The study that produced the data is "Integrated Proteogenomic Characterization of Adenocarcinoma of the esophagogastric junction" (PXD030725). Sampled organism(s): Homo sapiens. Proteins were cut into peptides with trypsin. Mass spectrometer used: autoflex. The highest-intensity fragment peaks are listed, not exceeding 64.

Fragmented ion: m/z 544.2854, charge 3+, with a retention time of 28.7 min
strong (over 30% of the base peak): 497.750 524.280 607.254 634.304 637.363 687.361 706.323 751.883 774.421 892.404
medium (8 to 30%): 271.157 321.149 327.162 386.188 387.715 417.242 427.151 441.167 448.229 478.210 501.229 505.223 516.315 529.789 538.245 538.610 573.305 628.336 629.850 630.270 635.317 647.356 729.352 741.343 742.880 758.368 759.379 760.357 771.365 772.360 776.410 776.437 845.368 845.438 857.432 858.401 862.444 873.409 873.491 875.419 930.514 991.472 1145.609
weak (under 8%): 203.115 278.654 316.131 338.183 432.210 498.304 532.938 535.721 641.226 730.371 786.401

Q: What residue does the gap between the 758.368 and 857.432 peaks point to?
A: The gap comes to 99.064. The residue that fits is valine (V), residue mass 99.068.

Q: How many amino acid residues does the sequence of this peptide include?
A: It has 14 residues.

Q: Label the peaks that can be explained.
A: {"y2": 338.183, "y6++": 387.715, "b9++": 497.750, "y4": 524.280, "y9++": 529.789, "precursor-NH3+++": 538.610, "y10++": 573.305, "y11++": 629.850, "y5": 637.363, "y12++": 687.361, "a7": 730.371, "b7-NH3": 741.343, "y13-H2O++": 742.880, "y13++": 751.883, "b7": 758.368, "y6": 774.421, "b8": 857.432, "y7": 873.491, "y8": 930.514, "y10": 1145.609}

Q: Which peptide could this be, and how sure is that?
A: {"KEDISQGVHISVYR": "secure, 99%"}

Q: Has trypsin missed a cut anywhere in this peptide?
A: Missed cleavage count: 1; located after K1.

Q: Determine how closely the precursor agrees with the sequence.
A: Calculated m/z: 544.2898; error: -8.0 ppm.

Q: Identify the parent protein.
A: U4/U6 small nuclear ribonucleoprotein Prp3 (PRPF3, O43395), residues 534 to 547.